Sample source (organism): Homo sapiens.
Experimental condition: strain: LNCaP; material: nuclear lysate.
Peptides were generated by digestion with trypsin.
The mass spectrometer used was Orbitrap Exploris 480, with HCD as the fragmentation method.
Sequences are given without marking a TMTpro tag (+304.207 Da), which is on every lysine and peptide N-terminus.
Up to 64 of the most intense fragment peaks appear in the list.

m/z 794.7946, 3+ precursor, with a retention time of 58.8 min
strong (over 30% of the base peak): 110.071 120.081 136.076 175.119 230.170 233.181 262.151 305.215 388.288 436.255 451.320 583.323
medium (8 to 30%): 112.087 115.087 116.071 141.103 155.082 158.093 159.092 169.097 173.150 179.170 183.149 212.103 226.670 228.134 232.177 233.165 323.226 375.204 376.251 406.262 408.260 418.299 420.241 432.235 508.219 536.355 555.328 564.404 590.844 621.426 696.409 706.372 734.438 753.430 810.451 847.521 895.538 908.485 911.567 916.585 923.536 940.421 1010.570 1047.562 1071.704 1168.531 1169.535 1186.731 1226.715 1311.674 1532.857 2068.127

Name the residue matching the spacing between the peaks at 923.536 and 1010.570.
Observed difference: 87.034. Matching residue: serine (S). Residue mass: 87.032.

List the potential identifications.
MFIGGLSWDTSKK
Probability correct: 0.99

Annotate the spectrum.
{"305.22": "tag ion", "451.32": "y(1)", "436.26": "b(1)", "120.08": "Imm-F", "583.32": "b(2)", "810.45": "b(5)", "408.26": "a(1)", "159.09": "Imm-W", "696.41": "b(3)", "1010.57": "b(7)", "555.33": "a(2)", "1071.70": "y(4)", "536.36": "y(4) 2+", "923.54": "b(6)", "1186.73": "y(5)", "753.43": "b(4)", "228.13": "internal-IGG", "1311.67": "b(9)", "895.54": "a(6)", "375.20": "internal-FIGG"}

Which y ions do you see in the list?
y1, y4 and y5.

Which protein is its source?
Heterogeneous nuclear ribonucleoprotein D-like (HNRNPDL, O14979), residues 150 to 162.

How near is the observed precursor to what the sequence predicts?
The mass error is +0.9 ppm, as the calculated m/z is 794.7939.

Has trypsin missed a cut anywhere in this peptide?
Cleavage did not occur after K12; the total is 1.